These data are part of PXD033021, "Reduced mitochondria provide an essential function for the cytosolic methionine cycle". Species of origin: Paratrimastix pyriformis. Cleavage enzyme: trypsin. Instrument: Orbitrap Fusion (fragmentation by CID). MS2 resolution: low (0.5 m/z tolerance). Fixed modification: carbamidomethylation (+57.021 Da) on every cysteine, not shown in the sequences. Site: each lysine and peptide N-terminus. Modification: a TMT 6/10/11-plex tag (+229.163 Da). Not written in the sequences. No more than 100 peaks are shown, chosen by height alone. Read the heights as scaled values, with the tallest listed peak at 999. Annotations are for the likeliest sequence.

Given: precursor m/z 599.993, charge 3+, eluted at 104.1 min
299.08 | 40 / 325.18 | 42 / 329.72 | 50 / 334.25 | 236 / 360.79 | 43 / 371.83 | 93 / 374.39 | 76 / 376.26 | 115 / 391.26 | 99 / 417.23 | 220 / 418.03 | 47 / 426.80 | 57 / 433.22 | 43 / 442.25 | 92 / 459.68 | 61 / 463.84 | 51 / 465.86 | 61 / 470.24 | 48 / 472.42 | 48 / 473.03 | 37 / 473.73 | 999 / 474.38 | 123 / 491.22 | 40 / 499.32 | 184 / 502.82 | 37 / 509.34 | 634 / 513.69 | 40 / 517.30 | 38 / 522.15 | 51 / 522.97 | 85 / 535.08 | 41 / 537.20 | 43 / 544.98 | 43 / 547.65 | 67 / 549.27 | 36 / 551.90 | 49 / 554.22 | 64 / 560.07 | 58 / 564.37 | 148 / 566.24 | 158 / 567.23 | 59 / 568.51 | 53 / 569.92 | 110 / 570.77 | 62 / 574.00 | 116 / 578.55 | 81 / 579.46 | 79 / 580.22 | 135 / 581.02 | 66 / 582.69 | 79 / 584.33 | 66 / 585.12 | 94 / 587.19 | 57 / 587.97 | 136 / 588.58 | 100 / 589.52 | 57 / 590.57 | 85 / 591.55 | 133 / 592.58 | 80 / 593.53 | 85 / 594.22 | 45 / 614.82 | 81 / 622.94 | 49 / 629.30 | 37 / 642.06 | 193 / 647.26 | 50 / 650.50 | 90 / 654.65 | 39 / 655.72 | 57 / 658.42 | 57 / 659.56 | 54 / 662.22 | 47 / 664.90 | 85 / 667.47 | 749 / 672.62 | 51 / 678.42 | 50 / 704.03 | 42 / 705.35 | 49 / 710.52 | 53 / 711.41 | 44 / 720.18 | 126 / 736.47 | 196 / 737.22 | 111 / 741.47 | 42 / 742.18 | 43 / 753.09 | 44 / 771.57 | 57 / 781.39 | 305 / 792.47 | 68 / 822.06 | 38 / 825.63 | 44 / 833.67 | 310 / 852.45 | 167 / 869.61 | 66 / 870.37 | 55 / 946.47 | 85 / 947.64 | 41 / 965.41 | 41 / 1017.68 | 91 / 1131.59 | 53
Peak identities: y7(2+) at 334.25, y8(2+) at 391.26, y4 at 442.25, b6(2+) at 473.73, y5 at 499.32, b7(2+) at 509.34, b8(2+) at 566.24, b9(2+) at 614.82, b10(2+) at 650.50, y7 at 667.47, b4 at 720.18, y8 at 781.39, b5 at 833.67, y9 at 852.45, b6 at 946.47, b6 M+1 at 947.64, b7 at 1017.68, b8 at 1131.59
Matches:
- CVACLIANPAGPVAR (99%)
PTMs: only the fixed ones | Theoretical neutral mass: 1796.9592 Da | Bonds covered: 8 of 14 | Taxon: Paratrimastix pyriformis | Neutral mass: 1796.957 Da